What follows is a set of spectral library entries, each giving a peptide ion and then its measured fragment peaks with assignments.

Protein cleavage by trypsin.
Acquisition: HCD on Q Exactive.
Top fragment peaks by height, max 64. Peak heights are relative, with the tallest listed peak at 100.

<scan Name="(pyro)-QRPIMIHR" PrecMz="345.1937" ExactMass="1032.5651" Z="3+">
<msms>
  <peak MZ="72.081" h="25"/>
  <peak MZ="74.060" h="7"/>
  <peak MZ="84.045" h="9" annotation="a1"/>
  <peak MZ="84.081" h="18"/>
  <peak MZ="86.097" h="100" annotation="immonium L/I"/>
  <peak MZ="89.060" h="10"/>
  <peak MZ="101.071" h="7" annotation="immonium Q"/>
  <peak MZ="102.055" h="5"/>
  <peak MZ="104.053" h="33" annotation="immonium M"/>
  <peak MZ="110.071" h="11" annotation="immonium H"/>
  <peak MZ="112.087" h="6" annotation="immonium R-NH3"/>
  <peak MZ="115.050" h="6"/>
  <peak MZ="115.086" h="8"/>
  <peak MZ="116.070" h="4"/>
  <peak MZ="120.080" h="16"/>
  <peak MZ="129.102" h="22"/>
  <peak MZ="130.086" h="13"/>
  <peak MZ="132.080" h="8"/>
  <peak MZ="133.085" h="14"/>
  <peak MZ="136.075" h="11"/>
  <peak MZ="143.117" h="10"/>
  <peak MZ="144.101" h="7"/>
  <peak MZ="147.112" h="18"/>
  <peak MZ="156.591" h="5" annotation="y2++"/>
  <peak MZ="157.133" h="8"/>
  <peak MZ="158.092" h="10" annotation="y1-NH3"/>
  <peak MZ="159.091" h="7"/>
  <peak MZ="169.132" h="6"/>
  <peak MZ="171.112" h="6"/>
  <peak MZ="173.127" h="13"/>
  <peak MZ="175.118" h="68" annotation="y1"/>
  <peak MZ="177.112" h="5"/>
  <peak MZ="187.085" h="10"/>
  <peak MZ="187.143" h="5"/>
  <peak MZ="197.127" h="5"/>
  <peak MZ="201.122" h="10"/>
  <peak MZ="217.135" h="5"/>
  <peak MZ="225.644" h="10"/>
  <peak MZ="246.122" h="20"/>
  <peak MZ="268.138" h="7" annotation="b2"/>
  <peak MZ="274.117" h="10"/>
  <peak MZ="287.662" h="5"/>
  <peak MZ="288.201" h="10"/>
  <peak MZ="289.169" h="5"/>
  <peak MZ="303.176" h="8"/>
  <peak MZ="310.183" h="6"/>
  <peak MZ="312.176" h="29" annotation="y2"/>
  <peak MZ="327.199" h="11"/>
  <peak MZ="328.198" h="9"/>
  <peak MZ="330.179" h="5"/>
  <peak MZ="379.159" h="7"/>
  <peak MZ="382.217" h="5"/>
  <peak MZ="416.259" h="40"/>
  <peak MZ="425.259" h="22" annotation="y3"/>
  <peak MZ="444.290" h="6"/>
  <peak MZ="450.280" h="10" annotation="a4"/>
  <peak MZ="478.274" h="31" annotation="b4"/>
  <peak MZ="488.313" h="8"/>
  <peak MZ="529.238" h="5"/>
  <peak MZ="556.299" h="6" annotation="y4"/>
  <peak MZ="559.356" h="4"/>
  <peak MZ="575.339" h="5"/>
  <peak MZ="581.317" h="5" annotation="a5"/>
  <peak MZ="609.313" h="14" annotation="b5"/>
</msms>
</scan>
Est. probability: 95%

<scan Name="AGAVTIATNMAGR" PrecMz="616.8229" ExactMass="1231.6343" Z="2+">
<msms>
  <peak MZ="86.097" h="5" annotation="immonium L/I"/>
  <peak MZ="112.087" h="4" annotation="immonium R-NH3"/>
  <peak MZ="116.070" h="1"/>
  <peak MZ="120.080" h="1"/>
  <peak MZ="129.113" h="2" annotation="immonium R"/>
  <peak MZ="143.117" h="1"/>
  <peak MZ="157.107" h="2" annotation="y1-H2O"/>
  <peak MZ="157.133" h="1"/>
  <peak MZ="158.091" h="4" annotation="y1-NH3"/>
  <peak MZ="175.118" h="100" annotation="y1"/>
  <peak MZ="185.164" h="4"/>
  <peak MZ="200.102" h="4" annotation="b3"/>
  <peak MZ="213.158" h="7"/>
  <peak MZ="230.076" h="4"/>
  <peak MZ="247.103" h="1"/>
  <peak MZ="271.175" h="2" annotation="a4"/>
  <peak MZ="273.118" h="4"/>
  <peak MZ="290.144" h="4"/>
  <peak MZ="299.170" h="1" annotation="b4"/>
  <peak MZ="327.201" h="6"/>
  <peak MZ="344.155" h="1"/>
  <peak MZ="352.125" h="1"/>
  <peak MZ="369.147" h="2"/>
  <peak MZ="370.134" h="6"/>
  <peak MZ="382.206" h="1" annotation="b5-H2O"/>
  <peak MZ="387.160" h="27"/>
  <peak MZ="396.220" h="1"/>
  <peak MZ="404.185" h="2"/>
  <peak MZ="429.196" h="2"/>
  <peak MZ="442.226" h="4"/>
  <peak MZ="459.252" h="1"/>
  <peak MZ="486.228" h="2"/>
  <peak MZ="503.249" h="1"/>
  <peak MZ="556.312" h="1"/>
  <peak MZ="574.316" h="2"/>
  <peak MZ="581.301" h="4" annotation="y12++"/>
  <peak MZ="582.286" h="4"/>
  <peak MZ="598.328" h="5"/>
  <peak MZ="599.311" h="22"/>
  <peak MZ="649.306" h="2" annotation="y6"/>
  <peak MZ="670.847" h="2"/>
  <peak MZ="720.340" h="6" annotation="y7"/>
  <peak MZ="833.421" h="3" annotation="y8"/>
  <peak MZ="934.473" h="5" annotation="y9"/>
</msms>
</scan>
Est. probability: 99%